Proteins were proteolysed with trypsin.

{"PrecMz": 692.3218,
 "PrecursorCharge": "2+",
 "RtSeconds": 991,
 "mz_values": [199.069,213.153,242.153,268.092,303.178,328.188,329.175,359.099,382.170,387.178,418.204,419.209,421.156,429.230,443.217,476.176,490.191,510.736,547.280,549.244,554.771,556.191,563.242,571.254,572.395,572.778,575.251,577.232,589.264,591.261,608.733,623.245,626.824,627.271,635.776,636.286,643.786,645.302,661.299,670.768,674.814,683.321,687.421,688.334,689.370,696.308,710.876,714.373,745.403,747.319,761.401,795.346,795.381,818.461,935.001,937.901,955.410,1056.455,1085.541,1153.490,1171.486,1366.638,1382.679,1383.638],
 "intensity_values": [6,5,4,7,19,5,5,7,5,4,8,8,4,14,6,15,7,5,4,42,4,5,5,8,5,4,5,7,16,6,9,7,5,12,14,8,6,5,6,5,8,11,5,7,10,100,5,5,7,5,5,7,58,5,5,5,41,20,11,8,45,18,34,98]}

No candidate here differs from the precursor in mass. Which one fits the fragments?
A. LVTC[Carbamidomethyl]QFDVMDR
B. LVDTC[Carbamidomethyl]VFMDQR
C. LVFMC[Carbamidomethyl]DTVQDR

LVDTC[Carbamidomethyl]VFMDQR, listed as B. For the b and y ions, the match counts are 3 for A, 13 for B and 4 for C.

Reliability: 0.99
Explained peaks: y2 +QR (303.178), y3 +D (418.204), y4 +M (549.244), y5 +F (696.308), y6 +V (795.381), y7 +C[Carbamidomethyl] (955.410), y8 +T (1056.455), y9 +D (1171.486), y10++ +V (635.776), b3 +LVD (328.188), b4 +T (429.230), b5 +C[Carbamidomethyl] (589.264), b6 +V (688.334), y9-H2O (1153.490), y9-H2O++ (577.232), y10-NH3++ (627.271), b5-H2O (571.254), parent-H2O++ (683.321), parent (1383.638), VDTC[Carbamidomethyl] internal (476.176), y10++ M+1 (636.286)